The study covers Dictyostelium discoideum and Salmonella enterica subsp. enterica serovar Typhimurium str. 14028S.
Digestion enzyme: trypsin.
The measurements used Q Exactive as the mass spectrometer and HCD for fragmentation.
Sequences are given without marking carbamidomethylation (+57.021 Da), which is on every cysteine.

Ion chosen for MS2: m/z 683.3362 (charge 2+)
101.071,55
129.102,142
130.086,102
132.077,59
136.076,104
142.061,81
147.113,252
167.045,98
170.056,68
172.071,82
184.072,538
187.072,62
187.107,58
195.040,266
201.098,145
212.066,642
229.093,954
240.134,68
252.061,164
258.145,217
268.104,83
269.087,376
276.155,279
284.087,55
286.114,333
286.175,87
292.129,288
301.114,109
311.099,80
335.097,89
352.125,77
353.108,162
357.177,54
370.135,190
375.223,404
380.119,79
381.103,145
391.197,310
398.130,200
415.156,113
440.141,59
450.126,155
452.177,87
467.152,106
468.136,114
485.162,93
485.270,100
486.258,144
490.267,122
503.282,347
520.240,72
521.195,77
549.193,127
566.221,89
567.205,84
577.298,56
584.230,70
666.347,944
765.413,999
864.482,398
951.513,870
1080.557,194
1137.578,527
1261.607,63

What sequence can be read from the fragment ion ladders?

Precursor (2+) at m/z 683.3362: neutral mass 1364.658 Da.

In the y series, reading runs from the C-terminus and begins at water plus a proton (19.018):
y1 147.113: +128.095 = K
y2 276.155: +129.042 = E
y3 375.223: +99.068 = V
y4 503.282: +128.059 = Q
y5 666.347: +163.065 = Y
y6 765.413: +99.066 = V
y7 864.482: +99.069 = V
y8 951.513: +87.031 = S
y9 1080.557: +129.044 = E
y10 1137.578: +57.021 = G
MH+ - last y ion: 228.09 = perhaps M + P, or N + N (order unknown)

Stepping through the b ions from the N-terminus, beginning from a proton (1.007):
b2 229.093: +228.086 = perhaps M + P, or N + N (order unknown)
b3 286.114: +57.021 = G
b4 415.156: +129.042 = E

Partial sequence: <gap 228.086>GESVVYQVEK.

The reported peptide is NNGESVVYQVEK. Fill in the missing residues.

NN weighs 228.086, for the gap of 228.086.
The peptide's calculated mass is 1364.657 Da.

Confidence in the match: 99%
Peak annotations:
mz,ion
101.071,imm. Q
129.102,y_1-H2O
130.086,y_1-NH3
136.076,imm. Y
147.113,y_1
172.071,int NG
187.072,int GE
187.107,int SV
201.098,a_2
212.066,b_2-NH3
229.093,b_2
258.145,y_2-H2O
268.104,b_3-H2O
269.087,b_3-NH3
276.155,y_2
286.114,b_3
286.175,int SVV
292.129,int YQ
301.114,int NGE
357.177,int QVE
375.223,y_3
391.197,int VYQ
398.130,b_4-NH3
415.156,b_4
485.162,b_5-NH3
485.270,y_4-H2O
486.258,y_4-NH3
490.267,int VVYQ
503.282,y_4
520.240,int YQVE
584.230,b_6-NH3
666.347,y_5
765.413,y_6
864.482,y_7
951.513,y_8
1080.557,y_9
1137.578,y_10